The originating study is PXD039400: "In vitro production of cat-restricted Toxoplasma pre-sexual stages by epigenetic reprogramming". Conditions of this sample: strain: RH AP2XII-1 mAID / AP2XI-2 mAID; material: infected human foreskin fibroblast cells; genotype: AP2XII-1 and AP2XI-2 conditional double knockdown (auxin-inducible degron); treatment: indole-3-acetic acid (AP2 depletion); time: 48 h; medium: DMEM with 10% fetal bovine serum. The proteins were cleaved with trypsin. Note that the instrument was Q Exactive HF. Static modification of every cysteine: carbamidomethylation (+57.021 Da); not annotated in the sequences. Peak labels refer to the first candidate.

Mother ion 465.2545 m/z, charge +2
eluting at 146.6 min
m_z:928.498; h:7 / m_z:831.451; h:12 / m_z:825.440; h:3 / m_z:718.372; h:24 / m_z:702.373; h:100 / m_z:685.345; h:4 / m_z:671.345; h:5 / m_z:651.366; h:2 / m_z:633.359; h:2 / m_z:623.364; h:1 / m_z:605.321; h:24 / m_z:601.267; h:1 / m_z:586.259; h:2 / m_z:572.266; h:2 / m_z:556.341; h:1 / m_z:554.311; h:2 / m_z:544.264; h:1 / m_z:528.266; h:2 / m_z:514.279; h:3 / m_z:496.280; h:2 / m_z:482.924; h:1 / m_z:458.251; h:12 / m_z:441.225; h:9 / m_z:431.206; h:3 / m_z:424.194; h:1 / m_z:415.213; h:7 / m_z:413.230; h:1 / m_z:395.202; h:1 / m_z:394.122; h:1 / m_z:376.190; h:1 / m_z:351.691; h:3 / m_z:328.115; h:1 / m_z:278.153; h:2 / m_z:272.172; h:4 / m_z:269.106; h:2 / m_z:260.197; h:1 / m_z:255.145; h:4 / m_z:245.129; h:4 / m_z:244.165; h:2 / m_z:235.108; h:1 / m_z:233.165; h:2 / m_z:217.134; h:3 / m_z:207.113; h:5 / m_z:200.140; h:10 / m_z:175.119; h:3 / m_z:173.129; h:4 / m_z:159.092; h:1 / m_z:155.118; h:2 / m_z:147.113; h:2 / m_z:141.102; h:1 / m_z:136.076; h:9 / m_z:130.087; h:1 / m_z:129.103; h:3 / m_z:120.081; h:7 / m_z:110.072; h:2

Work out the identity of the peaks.
120.081 is immonium F, 159.092 is immonium W, 175.119 is y1, 200.140 is a2, 217.134 is PF-CO internal, 245.129 is PF internal, 255.145 is y2-NH3, 272.172 is y2, 351.691 is y5^2, 431.206 is PFW internal, 441.225 is y3-NH3, 458.251 is y3, 605.321 is y4, 685.345 is y5-NH3, 702.373 is y5

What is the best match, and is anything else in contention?
NIPFWPR
Match probability: 0.99
Alternative assignments: nothing close
Another precursor seems to contribute: AYDDPLGFVHMK (3+), giving 147.113 is y1, 235.108 is b2, 278.153 is y2, 415.213 is y3, 514.279 is y4, 718.372 is y6, 831.451 is y7